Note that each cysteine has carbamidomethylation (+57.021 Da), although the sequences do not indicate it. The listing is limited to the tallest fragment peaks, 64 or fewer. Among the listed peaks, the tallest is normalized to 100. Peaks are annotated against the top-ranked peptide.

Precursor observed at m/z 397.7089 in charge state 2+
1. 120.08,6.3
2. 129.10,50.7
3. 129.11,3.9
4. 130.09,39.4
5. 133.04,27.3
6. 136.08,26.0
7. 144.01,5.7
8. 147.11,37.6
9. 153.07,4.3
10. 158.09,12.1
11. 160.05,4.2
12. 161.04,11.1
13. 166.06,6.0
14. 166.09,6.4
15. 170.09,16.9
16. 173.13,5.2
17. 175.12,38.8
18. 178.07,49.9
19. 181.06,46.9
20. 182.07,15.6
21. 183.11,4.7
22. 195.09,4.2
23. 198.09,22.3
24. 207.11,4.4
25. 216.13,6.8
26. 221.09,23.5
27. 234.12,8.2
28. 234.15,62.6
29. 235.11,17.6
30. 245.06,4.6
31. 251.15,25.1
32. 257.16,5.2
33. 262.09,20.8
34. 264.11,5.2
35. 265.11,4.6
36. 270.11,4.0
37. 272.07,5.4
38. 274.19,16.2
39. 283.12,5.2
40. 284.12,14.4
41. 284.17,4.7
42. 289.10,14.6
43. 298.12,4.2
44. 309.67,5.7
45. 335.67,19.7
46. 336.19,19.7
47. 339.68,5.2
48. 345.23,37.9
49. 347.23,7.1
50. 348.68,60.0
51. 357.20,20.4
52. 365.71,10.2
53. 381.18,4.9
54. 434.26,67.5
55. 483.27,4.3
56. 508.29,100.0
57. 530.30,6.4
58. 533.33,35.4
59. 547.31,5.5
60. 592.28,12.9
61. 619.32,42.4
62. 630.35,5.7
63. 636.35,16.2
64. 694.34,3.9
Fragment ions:
ion	m/z
y1	147.11
y2	234.15
y3	347.23
y4	434.26
y5	533.33
b2	262.09
y1-18	129.10
y1-17	130.09
y2-18	216.13
b2-64	198.09
b2-17	245.06
parent-64^2+	365.71
First choice: NM[Oxidation]VSISK (99%)
Modifications: oxidation on M2 | Calculated monoisotopic mass: 793.4004 Da | Precursor error: +3.6 ppm | Cleavages seen: 5 of 6 | Order not shown by the fragments: N1-M2

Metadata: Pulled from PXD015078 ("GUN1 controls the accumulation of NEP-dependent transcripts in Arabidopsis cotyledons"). Species: Arabidopsis thaliana. Soluble proteins from ground 6 DAS seedlings in HEPES buffer, short SDS-PAGE, in-gel trypsin digestion; nanoLC on a 40 cm C18 column, 60 min gradient, Q Exactive HF DDA (top 30). Sample details: strain: Col-0; genotype: wild type; material: seedlings (cotyledons); treatment: none (no lincomycin); time: 6 days after sowing; extract: soluble protein fraction. The protein sample was treated with trypsin for digestion.